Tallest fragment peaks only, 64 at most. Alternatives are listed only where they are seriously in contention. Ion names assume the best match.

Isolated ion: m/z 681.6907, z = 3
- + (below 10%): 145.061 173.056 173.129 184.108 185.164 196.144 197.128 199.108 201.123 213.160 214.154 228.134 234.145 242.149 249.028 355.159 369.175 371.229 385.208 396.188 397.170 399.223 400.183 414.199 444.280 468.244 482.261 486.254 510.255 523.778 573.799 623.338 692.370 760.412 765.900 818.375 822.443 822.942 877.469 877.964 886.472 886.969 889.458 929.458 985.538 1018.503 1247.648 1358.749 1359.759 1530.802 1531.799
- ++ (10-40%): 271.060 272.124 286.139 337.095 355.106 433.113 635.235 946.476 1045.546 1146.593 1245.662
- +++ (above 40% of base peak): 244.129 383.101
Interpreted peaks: y2 (234.145), y4 (444.280), y6 (760.412), y7 (889.458), y8 (946.476), y9 (1045.546), y10 (1146.593), y10^2 (573.799), y11 (1245.662), y11^2 (623.338), y12 (1358.749), y14 (1530.802), y14^2 (765.900), y15^2 (822.443), y16^2 (886.472), b1 (173.056), b2 (272.124), b3 (400.183), y8-NH3 (929.458), y16-H2O^2 (877.469), y16-NH3^2 (877.964), a1 (145.061), a2 (244.129), internal VT-CO (173.129), internal IV-CO (185.164), internal VT (201.123), internal IV (213.160), internal QI-CO (214.154), internal VQ (228.134), internal QI (242.149), internal IGD (286.139), internal GDIV (385.208), internal IGDI (399.223), internal QIGD (414.199), y15^2+i (822.942), y16^2+i (886.969), y12+i (1359.759), y14+i (1531.799)
Call: [Carbamidomethyl]-DVQIGDIVTVGEC[Carbamidomethyl]RPLSK
Posterior probability: 0.70
Alternatives: D[Carbamidomethyl]VQIGDIVTVGEC[Carbamidomethyl]RPLSK (prob. 0.20)
The peaks do not settle the modification site.
Taxon: Homo sapiens | Neutral mass: 2042.050 Da

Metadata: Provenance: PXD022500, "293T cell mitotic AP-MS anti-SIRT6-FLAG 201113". The sample analysed here came from Homo sapiens. Digestion of the proteins employed trypsin. Fragment spectra were generated by HCD and measured on Q Exactive HF.